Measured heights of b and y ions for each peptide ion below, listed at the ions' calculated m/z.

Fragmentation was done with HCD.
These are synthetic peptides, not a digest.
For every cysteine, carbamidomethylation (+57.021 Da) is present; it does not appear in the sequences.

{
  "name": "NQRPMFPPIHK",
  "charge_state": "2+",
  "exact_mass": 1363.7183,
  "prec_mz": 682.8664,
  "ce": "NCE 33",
  "peaks": [[147.113,21,"y1"],[284.172,59,"y2"],[387.689,7,"b6(2+)"],[399.210,18,"b3"],[436.216,26,"b7(2+)"],[484.742,16,"b8(2+)"],[494.309,6,"y4"],[541.284,4,"b9(2+)"],[591.361,30,"y5"],[609.814,25,"b10(2+)"],[625.845,3,"y10(2+)"],[627.303,5,"b5"],[738.430,4,"y6"],[774.372,49,"b6"],[871.424,5,"b7"],[966.523,11,"y8"],[968.477,2,"b8"],[1081.561,100,"b9"],[1218.620,6,"b10"]]
}

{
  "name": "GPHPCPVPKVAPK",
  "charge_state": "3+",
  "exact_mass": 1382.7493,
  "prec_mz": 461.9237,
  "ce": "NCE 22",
  "peaks": [[147.113,17,"y1"],[155.081,26,"b2"],[292.140,45,"b3"],[320.213,37,"y6(2+)"],[323.642,31,"b6(2+)"],[373.176,24,"b7(2+)"],[546.815,100,"y10(2+)"],[549.224,22,"b5"],[570.803,16,"b11(2+)"],[639.419,97,"y6"]]
}

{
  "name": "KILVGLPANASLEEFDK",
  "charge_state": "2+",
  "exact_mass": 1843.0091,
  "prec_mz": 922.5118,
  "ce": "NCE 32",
  "peaks": [[147.113,5,"y1"],[242.186,6,"b2"],[262.140,8,"y2"],[355.270,22,"b3"],[409.208,8,"y3"],[454.339,14,"b4"],[511.360,9,"b5"],[538.251,9,"y4"],[610.793,6,"y11(2+)"],[624.444,38,"b6"],[667.293,10,"y5"],[721.497,1,"b7"],[780.377,7,"y6"],[792.534,1,"b8"],[867.409,10,"y7"],[906.577,1,"b9"],[938.447,8,"y8"],[977.614,2,"b10"],[1052.490,7,"y9"],[1064.646,1,"b11"],[1123.527,4,"y10"],[1177.730,1,"b12"],[1220.579,100,"y11"],[1306.773,1,"b13"],[1333.663,6,"y12"],[1390.685,31,"y13"],[1435.816,2,"b14"],[1489.753,13,"y14"],[1602.837,5,"y15"]]
}

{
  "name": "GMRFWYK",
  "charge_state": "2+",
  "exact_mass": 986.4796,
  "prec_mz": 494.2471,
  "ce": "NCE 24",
  "peaks": [[147.113,61,"y1"],[189.069,3,"b2"],[310.176,31,"y2"],[339.663,5,"b5(2+)"],[345.170,7,"b3"],[400.216,1,"y5(2+)"],[421.194,6,"b6(2+)"],[492.239,8,"b4"],[496.255,4,"y3"],[643.324,5,"y4"],[678.318,59,"b5"],[799.425,4,"y5"],[841.381,100,"b6"]]
}

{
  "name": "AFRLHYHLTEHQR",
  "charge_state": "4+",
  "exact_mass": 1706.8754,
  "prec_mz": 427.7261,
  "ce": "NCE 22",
  "peaks": [[175.119,10,"y1"],[219.113,6,"b2"],[220.622,56,"y3(2+)"],[285.143,7,"y4(2+)"],[303.178,53,"y2"],[307.495,40,"y7(3+)"],[313.182,43,"b5(2+)"],[335.667,20,"y5(2+)"],[361.849,100,"y8(3+)"],[380.542,19,"b9(3+)"],[392.209,51,"y6(2+)"],[394.714,37,"b6(2+)"],[407.535,8,"y9(3+)"],[423.556,9,"b10(3+)"],[440.236,40,"y3"],[460.738,99,"y7(2+)"],[463.243,41,"b7(2+)"],[469.242,31,"b11(3+)"],[497.264,23,"y11(3+)"],[519.785,19,"b8(2+)"],[542.270,59,"y8(2+)"],[546.287,51,"y12(3+)"],[569.279,24,"y4"],[570.309,7,"b9(2+)"],[625.357,75,"b5"],[634.830,59,"b10(2+)"],[670.327,25,"y5"],[703.360,8,"b11(2+)"],[783.411,11,"y6"],[788.420,9,"b6"]]
}

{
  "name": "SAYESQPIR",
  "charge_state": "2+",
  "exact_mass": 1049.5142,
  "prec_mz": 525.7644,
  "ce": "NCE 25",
  "peaks": [[159.076,26,"b2"],[175.119,8,"y1"],[288.203,2,"y2"],[322.140,27,"b3"],[385.256,50,"y3"],[446.730,78,"y7(2+)"],[451.182,16,"b4"],[482.248,3,"y8(2+)"],[513.314,17,"y4"],[538.214,4,"b5"],[600.346,100,"y5"],[666.273,4,"b6"],[729.389,70,"y6"],[876.410,1,"b8"],[892.452,50,"y7"],[963.489,1,"y8"]]
}

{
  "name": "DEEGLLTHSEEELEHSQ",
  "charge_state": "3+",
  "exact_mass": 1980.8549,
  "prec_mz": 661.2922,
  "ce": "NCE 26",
  "peaks": [[147.076,6,"y1"],[234.108,5,"y2"],[245.077,69,"b2"],[307.151,1,"y5(2+)"],[371.167,9,"y3"],[374.119,14,"b3"],[431.141,10,"b4"],[500.210,8,"y4"],[544.225,5,"b5"],[544.231,5,"y9(2+)"],[556.249,2,"b10(2+)"],[612.760,13,"y10(2+)"],[620.770,1,"b11(2+)"],[657.309,2,"b6"],[663.284,27,"y11(2+)"],[685.291,1,"b12(2+)"],[719.826,46,"y12(2+)"],[742.337,6,"y6"],[758.357,1,"b7"],[776.368,18,"y13(2+)"],[804.879,91,"y14(2+)"],[869.400,100,"y15(2+)"],[871.379,6,"y7"],[1000.422,3,"y8"],[1087.454,8,"y9"],[1224.513,2,"y10"]]
}

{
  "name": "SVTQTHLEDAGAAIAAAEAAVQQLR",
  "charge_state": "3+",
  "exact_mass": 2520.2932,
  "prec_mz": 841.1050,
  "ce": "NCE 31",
  "peaks": [[175.119,27,"y1"],[187.108,4,"b2"],[288.155,1,"b3"],[288.203,19,"y2"],[416.262,27,"y3"],[493.275,2,"y9(2+)"],[506.241,1,"b9(2+)"],[517.262,1,"b5"],[541.759,4,"b10(2+)"],[544.320,54,"y4"],[564.312,1,"y11(2+)"],[570.270,22,"b11(2+)"],[605.789,63,"b12(2+)"],[620.854,1,"y12(2+)"],[641.307,100,"b13(2+)"],[643.389,60,"y5"],[654.321,6,"b6"],[697.849,37,"b14(2+)"],[714.426,72,"y6"],[733.368,40,"b15(2+)"],[767.405,4,"b7"],[768.886,24,"b16(2+)"],[785.463,60,"y7"],[804.405,10,"b17(2+)"],[868.926,6,"b18(2+)"],[896.447,9,"b8"],[904.445,5,"b19(2+)"],[914.505,54,"y8"],[939.963,1,"b20(2+)"],[985.543,51,"y9"],[1011.474,4,"b9"],[1053.527,1,"b22(2+)"],[1056.580,42,"y10"],[1082.511,7,"b10"],[1117.556,1,"b23(2+)"],[1127.617,35,"y11"],[1139.533,7,"b11"],[1210.570,16,"b12"],[1240.701,5,"y12"],[1281.607,50,"b13"],[1394.691,11,"b14"],[1465.728,5,"b15"],[1536.765,2,"b16"],[1607.802,1,"b17"]]
}

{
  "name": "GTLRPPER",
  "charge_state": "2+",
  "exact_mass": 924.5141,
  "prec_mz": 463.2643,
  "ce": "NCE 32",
  "peaks": [[159.076,8,"b2"],[175.119,90,"y1"],[249.637,11,"y4(2+)"],[263.161,5,"b5(2+)"],[272.160,1,"b3"],[304.162,1,"y2"],[311.687,1,"b6(2+)"],[327.688,2,"y5(2+)"],[376.208,2,"b7(2+)"],[384.230,8,"y6(2+)"],[401.214,4,"y3"],[428.262,37,"b4"],[498.267,100,"y4"],[525.314,2,"b5"],[751.410,56,"b7"]]
}

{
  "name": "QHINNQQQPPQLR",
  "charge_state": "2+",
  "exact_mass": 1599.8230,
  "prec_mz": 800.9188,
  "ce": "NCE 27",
  "peaks": [[175.119,7,"y1"],[266.125,14,"b2"],[288.203,4,"y2"],[379.209,13,"b3"],[513.314,8,"y4"],[607.295,1,"b5"],[610.367,100,"y5"],[668.360,3,"y11(2+)"],[735.353,5,"b6"],[736.889,12,"y12(2+)"],[738.426,14,"y6"],[863.412,9,"b7"],[866.484,10,"y7"],[991.470,25,"b8"],[994.543,9,"y8"],[1088.523,1,"b9"],[1108.586,9,"y9"],[1222.629,26,"y10"],[1335.713,18,"y11"]]
}

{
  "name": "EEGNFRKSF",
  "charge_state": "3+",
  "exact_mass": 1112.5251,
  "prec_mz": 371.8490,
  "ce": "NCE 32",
  "peaks": [[166.086,100,"y1"],[253.118,46,"y2"],[269.161,13,"y4(2+)"],[342.695,38,"y5(2+)"],[381.213,10,"y3"],[399.716,24,"y6(2+)"],[428.227,98,"y7(2+)"],[474.730,11,"b8(2+)"],[492.749,6,"y8(2+)"],[537.314,52,"y4"],[684.383,60,"y5"],[798.426,6,"y6"],[855.447,7,"y7"]]
}

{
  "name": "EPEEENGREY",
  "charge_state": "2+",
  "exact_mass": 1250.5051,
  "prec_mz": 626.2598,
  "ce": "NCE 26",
  "peaks": [[182.081,26,"y1"],[227.103,3,"b2"],[311.124,7,"y2"],[319.648,1,"y5(2+)"],[356.145,2,"b3"],[384.170,1,"y6(2+)"],[448.691,4,"y7(2+)"],[471.202,1,"b8(2+)"],[485.188,2,"b4"],[513.212,10,"y8(2+)"],[524.246,66,"y4"],[535.723,1,"b9(2+)"],[561.739,26,"y9(2+)"],[614.230,1,"b5"],[638.289,100,"y5"],[728.273,1,"b6"],[767.332,68,"y6"],[896.374,30,"y7"],[941.396,1,"b8"],[1025.417,19,"y8"],[1070.438,1,"b9"],[1122.470,1,"y9"]]
}

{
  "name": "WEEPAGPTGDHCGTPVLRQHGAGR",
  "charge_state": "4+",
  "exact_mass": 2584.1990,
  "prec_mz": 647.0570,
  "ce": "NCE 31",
  "peaks": [[175.119,3,"y1"],[316.129,34,"b2"],[360.199,3,"y4"],[445.172,8,"b3"],[515.932,5,"y14(3+)"],[545.815,10,"y10(2+)"],[554.274,5,"y15(3+)"],[573.281,5,"y16(3+)"],[606.964,4,"y17(3+)"],[624.850,12,"y12(2+)"],[639.315,27,"y18(3+)"],[658.322,52,"y19(3+)"],[682.001,28,"y20(3+)"],[704.865,20,"y13(2+)"],[714.352,100,"y21(3+)"],[757.366,6,"y22(3+)"],[773.394,31,"y14(2+)"],[800.380,3,"y23(3+)"],[804.370,2,"b23(3+)"],[830.908,6,"y15(2+)"],[859.419,15,"y16(2+)"],[909.942,7,"y17(2+)"],[958.469,17,"y18(2+)"],[986.980,20,"y19(2+)"],[1022.498,13,"y20(2+)"],[1071.025,3,"y21(2+)"]]
}

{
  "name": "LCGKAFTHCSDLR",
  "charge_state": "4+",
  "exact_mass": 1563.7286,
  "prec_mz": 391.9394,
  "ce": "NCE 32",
  "peaks": [[175.119,14,"y1"],[265.641,1,"b5(2+)"],[274.122,3,"b2"],[288.203,100,"y2"],[325.650,3,"y5(2+)"],[331.143,1,"b3"],[345.827,1,"y8(3+)"],[359.165,1,"b9(3+)"],[394.179,19,"y6(2+)"],[403.230,8,"y3"],[412.205,1,"y10(3+)"],[431.212,7,"y11(3+)"],[444.703,11,"y7(2+)"],[458.229,2,"b8(2+)"],[464.213,1,"b12(3+)"],[484.555,47,"y12(3+)"],[490.262,20,"y4"],[518.237,9,"y8(2+)"],[553.756,19,"y9(2+)"],[617.803,3,"y10(2+)"],[639.274,1,"b11(2+)"],[646.314,5,"y11(2+)"],[650.293,42,"y5"],[787.352,9,"y6"],[888.399,4,"y7"],[1035.468,1,"y8"],[1106.505,1,"y9"]]
}